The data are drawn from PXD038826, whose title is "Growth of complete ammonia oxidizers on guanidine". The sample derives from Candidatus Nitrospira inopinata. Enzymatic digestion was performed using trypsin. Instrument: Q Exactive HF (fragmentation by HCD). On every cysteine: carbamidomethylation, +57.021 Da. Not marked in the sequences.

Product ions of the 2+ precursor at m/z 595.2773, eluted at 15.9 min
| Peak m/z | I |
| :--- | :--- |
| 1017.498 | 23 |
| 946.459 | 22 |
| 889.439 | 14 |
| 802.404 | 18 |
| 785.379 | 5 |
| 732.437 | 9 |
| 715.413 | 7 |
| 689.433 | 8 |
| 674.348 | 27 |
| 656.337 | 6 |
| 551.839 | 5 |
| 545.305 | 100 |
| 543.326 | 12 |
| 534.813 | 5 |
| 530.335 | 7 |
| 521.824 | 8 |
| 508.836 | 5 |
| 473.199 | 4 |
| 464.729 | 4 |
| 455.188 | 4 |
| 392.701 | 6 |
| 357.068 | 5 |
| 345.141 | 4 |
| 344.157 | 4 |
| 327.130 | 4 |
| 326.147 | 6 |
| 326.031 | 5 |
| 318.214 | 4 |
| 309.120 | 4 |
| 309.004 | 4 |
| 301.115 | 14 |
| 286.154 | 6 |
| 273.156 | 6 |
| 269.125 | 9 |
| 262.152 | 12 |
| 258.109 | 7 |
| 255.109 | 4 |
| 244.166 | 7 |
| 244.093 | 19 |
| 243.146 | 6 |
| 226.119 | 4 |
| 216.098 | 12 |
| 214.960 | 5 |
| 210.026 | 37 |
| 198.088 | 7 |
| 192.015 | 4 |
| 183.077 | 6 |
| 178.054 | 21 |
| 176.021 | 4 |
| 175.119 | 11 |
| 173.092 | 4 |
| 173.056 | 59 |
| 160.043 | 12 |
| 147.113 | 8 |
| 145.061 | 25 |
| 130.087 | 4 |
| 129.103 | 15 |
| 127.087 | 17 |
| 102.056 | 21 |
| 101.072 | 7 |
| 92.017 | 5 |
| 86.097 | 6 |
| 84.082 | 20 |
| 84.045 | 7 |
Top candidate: [+43.0058]-EAGSQEPSVSR [90%]
Mods: carbamylation on the N-terminus; Theoretical neutral mass: 1188.5371 Da; Explained intensity: 58%; Backbone bonds with an ion: 8 of 10; Protein match: Bifunctional purine biosynthesis protein PurH (purH, A0A0S4KW79); Position in protein: 231-241; Precursor neutral mass: 1188.540 Da
Explained peaks: 175.119 y1, 262.152 y2, 545.305 y5, 273.156 y5^2, 674.348 y6, 802.404 y7, 889.439 y8, 946.459 y9, 1017.498 y10, 173.056 b1, 244.093 b2, 301.115 b3, 656.337 y6-H2O, 785.379 y7-NH3, 392.701 y7-H2O^2, 464.729 y9-H2O^2, 145.061 a1, 216.098 a2, 258.109 internal-QE, 327.130 internal-SQE-H2O, 344.157 internal-AGSQ, 345.141 internal-SQE, 84.045 imm. E-H2O, 101.072 imm. Q, 102.056 imm. E